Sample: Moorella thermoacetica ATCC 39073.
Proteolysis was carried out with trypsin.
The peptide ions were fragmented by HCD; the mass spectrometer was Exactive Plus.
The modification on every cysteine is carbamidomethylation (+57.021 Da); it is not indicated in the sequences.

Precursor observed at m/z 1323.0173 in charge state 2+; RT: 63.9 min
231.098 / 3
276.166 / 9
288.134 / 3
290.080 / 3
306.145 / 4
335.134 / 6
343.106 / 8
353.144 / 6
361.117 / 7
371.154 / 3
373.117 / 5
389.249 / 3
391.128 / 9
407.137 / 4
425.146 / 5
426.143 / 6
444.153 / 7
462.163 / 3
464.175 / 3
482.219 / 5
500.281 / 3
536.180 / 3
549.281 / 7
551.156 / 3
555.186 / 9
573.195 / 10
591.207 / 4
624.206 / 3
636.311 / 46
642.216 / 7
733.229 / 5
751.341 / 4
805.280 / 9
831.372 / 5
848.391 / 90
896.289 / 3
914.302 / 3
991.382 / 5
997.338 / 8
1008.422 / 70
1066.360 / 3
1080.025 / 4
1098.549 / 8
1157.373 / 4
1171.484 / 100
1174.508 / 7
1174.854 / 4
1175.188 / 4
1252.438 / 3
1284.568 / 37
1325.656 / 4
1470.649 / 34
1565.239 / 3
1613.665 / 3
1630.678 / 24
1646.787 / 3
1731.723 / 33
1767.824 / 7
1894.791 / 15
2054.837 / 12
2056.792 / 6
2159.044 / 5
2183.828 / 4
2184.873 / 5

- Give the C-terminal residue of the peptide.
  Arginine, written R.

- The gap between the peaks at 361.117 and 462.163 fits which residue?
  With a residue mass of 101.048, threonine (T) matches the gap of 101.046.

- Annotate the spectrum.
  {"y2 +TR": 276.166, "y3 +I": 389.249, "y4 +C": 549.281, "y5 +S": 636.311, "y6 +D": 751.341, "y7 +P": 848.391, "y8 +C": 1008.422, "y9 +Y": 1171.484, "y10 +I": 1284.568, "y11 +W": 1470.649, "y12 +C": 1630.678, "y13 +T": 1731.723, "y14 +Y": 1894.791, "b3 +EAC": 361.117, "b4 +T": 462.163, "b5 +E": 591.207, "b7 +CY": 914.302, "y7-NH3": 831.372, "y12-NH3": 1613.665, "b3-H2O": 343.106, "b4-H2O": 444.153, "b5-H2O": 573.195, "b6-H2O": 733.229, "b7-H2O": 896.289, "b8-H2O": 997.338, "b9-H2O": 1157.373, "internal-TE": 231.098, "internal-EC": 290.080, "internal-CPD": 373.117, "internal-CTE": 391.128, "internal-CYT-H2O": 407.137, "internal-CYT": 425.146, "internal-YCPD": 536.180, "internal-CTEC": 551.156}

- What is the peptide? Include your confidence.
  EACTECYTCWIYCPDSCITR
Reliability: secure, 99%
Next best: none in contention

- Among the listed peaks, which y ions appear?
  y2, y3, y4, y5, y6, y7, y8, y9, y10, y11, y12, y13 and y14.

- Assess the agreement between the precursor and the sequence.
  The calculated m/z equals 1323.0153; accordingly, the error equals +1.5 ppm.

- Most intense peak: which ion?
  The peak at m/z 1171.484 is the ion y9, which here means the last 9 residues (YCPDSCITR), charge 1+.